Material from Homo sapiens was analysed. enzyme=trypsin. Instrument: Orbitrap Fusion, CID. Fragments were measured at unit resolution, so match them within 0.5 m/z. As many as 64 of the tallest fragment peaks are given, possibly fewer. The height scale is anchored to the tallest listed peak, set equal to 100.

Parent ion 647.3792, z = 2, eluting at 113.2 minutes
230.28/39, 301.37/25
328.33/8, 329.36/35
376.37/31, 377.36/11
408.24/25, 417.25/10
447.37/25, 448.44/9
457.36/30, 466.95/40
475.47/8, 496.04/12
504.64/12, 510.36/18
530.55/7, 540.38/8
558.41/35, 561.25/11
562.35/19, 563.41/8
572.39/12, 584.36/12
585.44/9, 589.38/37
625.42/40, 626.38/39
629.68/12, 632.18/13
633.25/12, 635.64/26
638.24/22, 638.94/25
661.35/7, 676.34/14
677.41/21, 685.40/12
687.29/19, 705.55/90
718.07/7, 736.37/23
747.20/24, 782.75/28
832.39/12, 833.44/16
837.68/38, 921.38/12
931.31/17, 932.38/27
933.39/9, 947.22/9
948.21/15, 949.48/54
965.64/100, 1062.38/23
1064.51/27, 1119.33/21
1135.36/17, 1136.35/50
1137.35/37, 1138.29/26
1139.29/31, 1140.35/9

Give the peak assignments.
589.38 = y5; 736.37 = y6; 837.68 = y7; 965.64 = y8; 329.36 = b1; 457.36 = b2; 558.41 = b3; 705.55 = b4; 949.48 = b6; 328.33 = y3-NH3; 572.39 = y5-NH3; 540.38 = b3-H2O; 301.37 = a1; 530.55 = a3

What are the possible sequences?
[TMT6plex]-VQTFPFLGR (99%)